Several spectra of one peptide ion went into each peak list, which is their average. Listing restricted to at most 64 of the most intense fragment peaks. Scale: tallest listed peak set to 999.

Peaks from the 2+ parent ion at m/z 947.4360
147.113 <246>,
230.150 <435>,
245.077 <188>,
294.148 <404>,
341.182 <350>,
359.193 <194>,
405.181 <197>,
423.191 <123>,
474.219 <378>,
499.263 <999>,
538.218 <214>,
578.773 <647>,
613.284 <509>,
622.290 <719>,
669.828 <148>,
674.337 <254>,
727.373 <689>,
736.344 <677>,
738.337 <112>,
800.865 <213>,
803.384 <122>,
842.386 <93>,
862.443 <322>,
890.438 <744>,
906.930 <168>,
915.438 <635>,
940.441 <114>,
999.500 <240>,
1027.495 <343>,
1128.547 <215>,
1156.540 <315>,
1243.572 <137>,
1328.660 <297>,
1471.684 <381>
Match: RLNDVEYHESIDEM(ox)K
Confidence: 99%
Theoretical neutral mass: 1892.8574 Da
Source protein: Bacterioferritin (bfr, P0ABD3)
Position in protein: 39-53
Organism: Escherichia coli
Residues whose order the peaks leave open: R1-D4, V5-E6
Peak labels:
- 499.263: b4
- 890.438: b7
- 622.290: b10++
- 727.373: b6
- 736.344: b12++
- 578.773: b9++
- 915.438: parent-CH4SO++
- 613.284: b10-H2O++
- 230.150: y2-CH4SO
- 294.148: y2
- 1471.684: b12
- 474.219: y4-CH4SO
- 1027.495: b8
- 862.443: a7
- 1156.540: b9
- 674.337: y6-CH4SO
- 147.113: y1
- 999.500: a8
- 1128.547: a9
- 538.218: y4
- 800.865: b13++
- 405.181: y3-H2O
- 359.193: y3-CH4SO
- 245.077: int. DE
- 669.828: b11-H2O++
- 1243.572: b10
- 423.191: y3
- 803.384: y7-CH4SO
- 940.441: y8-CH4SO
- 738.337: y6

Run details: The sample is from Escherichia coli. MS2 fragmentation method: HCD.